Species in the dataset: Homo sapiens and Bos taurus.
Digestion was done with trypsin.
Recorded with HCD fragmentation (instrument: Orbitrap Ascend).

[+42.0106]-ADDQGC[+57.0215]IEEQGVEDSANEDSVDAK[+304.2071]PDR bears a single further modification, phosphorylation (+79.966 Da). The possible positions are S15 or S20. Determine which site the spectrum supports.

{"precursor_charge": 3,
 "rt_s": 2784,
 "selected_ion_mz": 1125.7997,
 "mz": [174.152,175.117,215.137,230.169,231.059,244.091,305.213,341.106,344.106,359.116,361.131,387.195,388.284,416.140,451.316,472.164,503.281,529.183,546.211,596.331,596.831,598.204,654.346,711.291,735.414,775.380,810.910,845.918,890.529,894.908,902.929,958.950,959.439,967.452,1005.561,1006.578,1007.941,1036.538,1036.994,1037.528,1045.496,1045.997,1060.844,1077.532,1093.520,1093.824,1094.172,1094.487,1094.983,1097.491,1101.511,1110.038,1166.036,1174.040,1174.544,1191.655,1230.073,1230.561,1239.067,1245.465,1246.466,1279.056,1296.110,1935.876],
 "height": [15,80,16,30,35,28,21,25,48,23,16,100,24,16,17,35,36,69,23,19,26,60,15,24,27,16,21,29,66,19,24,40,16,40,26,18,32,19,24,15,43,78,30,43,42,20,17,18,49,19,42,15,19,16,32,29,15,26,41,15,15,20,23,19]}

Modification site S15, peptide [+42.0106]-ADDQGC[+57.0215]IEEQGVEDS[+79.9663]ANEDSVDAK[+304.2071]PDR. Evidence: y8++ at 596.331, y12++ at 810.910 and y8 at 1191.655. Fits S15. Does not fit S20.

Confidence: 99%
Fragment annotation:
175.117 → y1
387.195 → y3
890.529 → y5
1005.561 → y6
503.281 → y6++
1191.655 → y8
596.331 → y8++
775.380 → y11++
810.910 → y12++
1094.487 → y17++
344.106 → b3
472.164 → b4
529.183 → b5
1245.465 → b11
902.929 → y14-H3PO4++
967.452 → y15-H3PO4++
1045.496 → y17-H3PO4++
1174.040 → y19-H3PO4++
359.116 → DDQ internal
416.140 → DDQG internal
305.213 → tag ion
596.831 → y8++ isotope
1045.997 → y17-H3PO4++ isotope
1174.544 → y19-H3PO4++ isotope
1246.466 → b11 isotope